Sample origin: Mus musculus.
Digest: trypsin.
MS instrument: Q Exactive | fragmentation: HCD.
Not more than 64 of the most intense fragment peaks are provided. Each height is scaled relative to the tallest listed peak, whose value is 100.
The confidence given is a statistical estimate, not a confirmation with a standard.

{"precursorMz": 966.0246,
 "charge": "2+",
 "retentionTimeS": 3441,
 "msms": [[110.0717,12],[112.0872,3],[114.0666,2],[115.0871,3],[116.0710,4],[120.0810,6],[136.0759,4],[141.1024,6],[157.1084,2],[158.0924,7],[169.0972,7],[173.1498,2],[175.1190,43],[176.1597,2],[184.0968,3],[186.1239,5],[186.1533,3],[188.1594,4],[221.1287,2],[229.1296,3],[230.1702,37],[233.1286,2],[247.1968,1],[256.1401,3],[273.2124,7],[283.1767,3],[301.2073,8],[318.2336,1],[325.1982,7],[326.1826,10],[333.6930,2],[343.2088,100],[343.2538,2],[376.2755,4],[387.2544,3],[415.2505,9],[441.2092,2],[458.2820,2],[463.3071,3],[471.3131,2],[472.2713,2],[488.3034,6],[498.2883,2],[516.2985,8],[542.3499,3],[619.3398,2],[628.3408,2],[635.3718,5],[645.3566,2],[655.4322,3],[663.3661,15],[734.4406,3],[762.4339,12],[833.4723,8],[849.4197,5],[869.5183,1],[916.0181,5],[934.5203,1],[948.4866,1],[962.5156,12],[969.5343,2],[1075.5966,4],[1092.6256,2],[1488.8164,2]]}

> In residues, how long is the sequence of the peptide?
Length: 15 residues.

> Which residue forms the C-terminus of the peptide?
Arginine, written R.

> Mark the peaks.
y1+ +R at 175.12; y3+ +PA at 343.21; y6+ +GLD at 628.34; y8+ +LK(succ) at 969.53; b1+ +(tmt)-A at 301.21; b2+ +N at 415.25; b3+ +T at 516.30; b4+ +F at 663.37; b5+ +V at 762.43; b6+ +A at 833.47; b7+ +E at 962.52; b8+ +L at 1075.60; y1-H2O+ at 157.11; y1-NH3+ at 158.09; y2-NH3+ at 229.13; y3-H2O+ at 325.20; y3-NH3+ at 326.18; y4-NH3+ at 441.21; b3-H2O+ at 498.29; b4-H2O+ at 645.36; a1+ at 273.21; a2+ at 387.25; a3+ at 488.30; a4+ at 635.37; a5+ at 734.44; a7+ at 934.52; internal PA-CO at 141.10; internal PA at 169.10; Imm-R-NH3 at 112.09; Imm-F at 120.08; whole tag at 230.17

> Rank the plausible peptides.
(tmt)-ANTFVAELK(succ)GLDPAR (0.90)

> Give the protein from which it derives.
Malate dehydrogenase, mitochondrial (Mdh2, P08249), residues 177 to 191.

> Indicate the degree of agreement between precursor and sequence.
Using the theoretical m/z of 966.0254, one obtains an error of -0.8 ppm.